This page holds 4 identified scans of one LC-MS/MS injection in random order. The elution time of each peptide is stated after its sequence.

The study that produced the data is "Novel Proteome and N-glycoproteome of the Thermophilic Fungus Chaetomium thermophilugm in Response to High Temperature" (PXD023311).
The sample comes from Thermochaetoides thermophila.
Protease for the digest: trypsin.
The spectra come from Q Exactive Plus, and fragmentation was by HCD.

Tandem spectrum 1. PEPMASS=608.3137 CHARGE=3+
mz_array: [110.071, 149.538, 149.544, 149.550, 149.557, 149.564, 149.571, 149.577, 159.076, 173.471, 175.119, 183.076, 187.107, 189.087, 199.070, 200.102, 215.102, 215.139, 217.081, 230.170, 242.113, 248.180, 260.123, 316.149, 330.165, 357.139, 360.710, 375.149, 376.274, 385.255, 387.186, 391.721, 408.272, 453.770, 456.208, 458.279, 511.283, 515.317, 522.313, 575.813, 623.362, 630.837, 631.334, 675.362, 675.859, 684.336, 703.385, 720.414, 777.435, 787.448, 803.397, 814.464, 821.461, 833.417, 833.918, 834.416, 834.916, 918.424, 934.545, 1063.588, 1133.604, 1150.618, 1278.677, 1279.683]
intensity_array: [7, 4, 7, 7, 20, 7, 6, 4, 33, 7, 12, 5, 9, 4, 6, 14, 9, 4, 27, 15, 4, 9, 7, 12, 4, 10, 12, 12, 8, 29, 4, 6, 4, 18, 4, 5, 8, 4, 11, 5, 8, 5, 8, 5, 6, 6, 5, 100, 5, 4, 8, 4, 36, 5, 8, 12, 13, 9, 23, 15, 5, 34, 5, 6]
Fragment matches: 175.119 y1 +R, 385.255 y3 +PI, 522.313 y4 +H, 623.362 y5 +T, 720.414 y6 +P, 360.710 y6^2+, 821.461 y7 +T, 934.545 y8 +L, 1063.588 y9 +E, 1150.618 y10 +S, 575.813 y10^2+, 1278.677 y11 +Q, 675.362 y12^2+ +A, 159.076 b2 +SA, 260.123 b3 +T, 375.149 b4 +D, 703.385 y6-NH3, 630.837 y11-H2O^2+, 631.334 y11-NH3^2+, 242.113 b3-H2O, 357.139 b4-H2O, 456.208 b5-H2O, 187.107 DV-CO internal, 189.087 TD-CO internal, 199.070 TD-H2O internal, 200.102 AQ internal, 215.102 DV internal, 215.139 LT internal, 217.081 TD internal, 316.149 TDV internal, 330.165 SEL internal, 387.186 ATDV internal, 110.071 imm(H), 675.859 y12^2+ M+1, 1279.683 y11 M+1
What it could be:
- SATDVAQSELTPTHPIR: very strong
Elution time: 13.0 minutes

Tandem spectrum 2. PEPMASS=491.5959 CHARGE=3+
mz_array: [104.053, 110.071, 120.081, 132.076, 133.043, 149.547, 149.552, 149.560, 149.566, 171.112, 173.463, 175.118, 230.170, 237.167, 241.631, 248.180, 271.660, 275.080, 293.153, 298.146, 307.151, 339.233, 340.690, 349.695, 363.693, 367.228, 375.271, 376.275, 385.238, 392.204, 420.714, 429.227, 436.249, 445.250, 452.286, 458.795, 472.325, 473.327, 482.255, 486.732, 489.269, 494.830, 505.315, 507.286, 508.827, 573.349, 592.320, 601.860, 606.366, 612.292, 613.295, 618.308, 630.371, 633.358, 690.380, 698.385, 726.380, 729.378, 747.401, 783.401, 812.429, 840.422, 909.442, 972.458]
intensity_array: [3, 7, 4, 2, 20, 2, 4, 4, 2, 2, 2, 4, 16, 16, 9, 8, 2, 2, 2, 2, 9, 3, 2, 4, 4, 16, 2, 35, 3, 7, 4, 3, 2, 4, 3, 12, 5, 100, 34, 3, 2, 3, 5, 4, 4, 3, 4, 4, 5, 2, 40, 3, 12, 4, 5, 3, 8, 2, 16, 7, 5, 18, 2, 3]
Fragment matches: 376.275 y1 +K(tmt), 473.327 y2 +P, 237.167 y2^2+, 633.358 y3 +C(cam), 690.380 y4 +G, 747.401 y5 +G, 367.228 b1 +(tmt)-H, 482.255 b2 +N(deam), 241.631 b2^2+, 613.295 b3 +M, 307.151 b3^2+, 726.380 b4 +L, 363.693 b4^2+, 783.401 b5 +G, 392.204 b5^2+, 840.422 b6 +G, 420.714 b6^2+, 298.146 b3-H2O^2+, 339.233 a1, 698.385 a4, 812.429 a6, 171.112 LG internal, 275.080 GGC(cam) internal, 104.053 imm(M), 110.071 imm(H), 133.043 imm(C(cam)), 230.170 tag ion
What it could be:
- (tmt)-HN(deam)MLGGC(cam)PK(tmt): very strong
Elution time: 13.7 minutes

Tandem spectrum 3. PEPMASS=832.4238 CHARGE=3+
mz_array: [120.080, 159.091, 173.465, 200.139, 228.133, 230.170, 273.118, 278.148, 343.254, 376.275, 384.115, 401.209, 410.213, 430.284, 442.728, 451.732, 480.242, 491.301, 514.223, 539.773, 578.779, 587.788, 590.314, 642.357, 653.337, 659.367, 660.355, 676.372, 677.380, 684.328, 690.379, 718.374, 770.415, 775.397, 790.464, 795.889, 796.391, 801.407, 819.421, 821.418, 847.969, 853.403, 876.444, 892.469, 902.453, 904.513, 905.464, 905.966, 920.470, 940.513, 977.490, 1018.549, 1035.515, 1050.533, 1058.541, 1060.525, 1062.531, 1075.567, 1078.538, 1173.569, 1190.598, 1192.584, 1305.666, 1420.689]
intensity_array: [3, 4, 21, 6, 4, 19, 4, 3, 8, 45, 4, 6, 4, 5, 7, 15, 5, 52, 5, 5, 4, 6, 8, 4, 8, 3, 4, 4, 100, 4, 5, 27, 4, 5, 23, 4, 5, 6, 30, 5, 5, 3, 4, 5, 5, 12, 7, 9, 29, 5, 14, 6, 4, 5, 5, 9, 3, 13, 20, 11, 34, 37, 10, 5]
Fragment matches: 376.275 y1 +K(tmt), 491.301 y2 +D, 677.380 y3 +W, 790.464 y4 +L, 904.513 y5 +N, 1018.549 y6 +N, 1075.567 y7 +G, 1190.598 y8 +N(deam), 343.254 b1 +(tmt)-I, 430.284 b2 +S, 590.314 b3 +C(cam), 718.374 b4 +Q, 819.421 b5 +T, 920.470 b6 +T, 977.490 b7 +G, 1078.538 b8 +T, 1192.584 b9 +N, 1305.666 b10 +I, 1420.689 b11 +N(deam), 659.367 y3-H2O, 660.355 y3-NH3, 1058.541 y7-NH3, 1173.569 y8-NH3, 801.407 b5-H2O, 902.453 b6-H2O, 1060.525 b8-H2O, 690.379 a4, 892.469 a6, 200.139 NI-CO internal, 228.133 NI internal, 273.118 GTN internal, 159.091 imm(W), 230.170 tag ion
What it could be:
- (tmt)-ISC(cam)QTTGTNIN(deam)GNNLWDK(tmt): very strong
Elution time: 24.6 minutes

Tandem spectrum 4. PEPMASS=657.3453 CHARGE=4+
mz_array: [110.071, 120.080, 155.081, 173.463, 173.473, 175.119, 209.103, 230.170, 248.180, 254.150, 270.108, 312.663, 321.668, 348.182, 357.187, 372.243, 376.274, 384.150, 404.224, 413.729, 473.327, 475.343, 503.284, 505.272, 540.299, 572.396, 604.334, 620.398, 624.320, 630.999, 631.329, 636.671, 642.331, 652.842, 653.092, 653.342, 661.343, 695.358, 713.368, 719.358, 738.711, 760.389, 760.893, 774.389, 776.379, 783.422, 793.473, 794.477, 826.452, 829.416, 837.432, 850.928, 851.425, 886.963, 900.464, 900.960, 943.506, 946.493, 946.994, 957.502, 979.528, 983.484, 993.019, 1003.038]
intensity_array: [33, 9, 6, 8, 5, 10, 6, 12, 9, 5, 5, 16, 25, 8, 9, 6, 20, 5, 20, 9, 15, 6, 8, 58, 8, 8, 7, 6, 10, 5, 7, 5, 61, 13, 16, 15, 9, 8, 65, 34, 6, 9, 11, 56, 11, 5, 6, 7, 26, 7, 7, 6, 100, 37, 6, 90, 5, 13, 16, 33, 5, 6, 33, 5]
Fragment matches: 175.119 y1 +R, 404.224 y4 +AAS, 505.272 y5 +T, 642.331 y6 +H, 321.668 y6^2+, 713.368 y7 +A, 357.187 y7^2+, 826.452 y8 +I, 413.729 y8^2+, 540.299 y11^2+ +PGV, 653.342 y13^2+ +PE, 636.671 y18^3+, 372.243 b2 +(tmt)-AA, 503.284 b3 +M, 604.334 b4 +T, 719.358 b5 +N(deam), 776.379 b6 +G, 661.343 b10^2+, 774.389 b12^2+ +PE, 851.425 b14^2+ +PG, 900.960 b15^2+ +V, 957.502 b16^2+ +I, 993.019 b17^2+ +A, 624.320 y6-H2O, 312.663 y6-H2O^2+, 695.358 y7-H2O, 348.182 y7-H2O^2+, 652.842 prec-H2O^4+, 653.092 prec-NH3^4+, 155.081 PG internal, 209.103 AH internal, 254.150 PGV internal, 110.071 imm(H), 120.080 imm(F), 230.170 tag ion
What it could be:
- (tmt)-AAMTN(deam)GIFREPEPGVIAHTAASR: very strong
Elution time: 20.6 minutes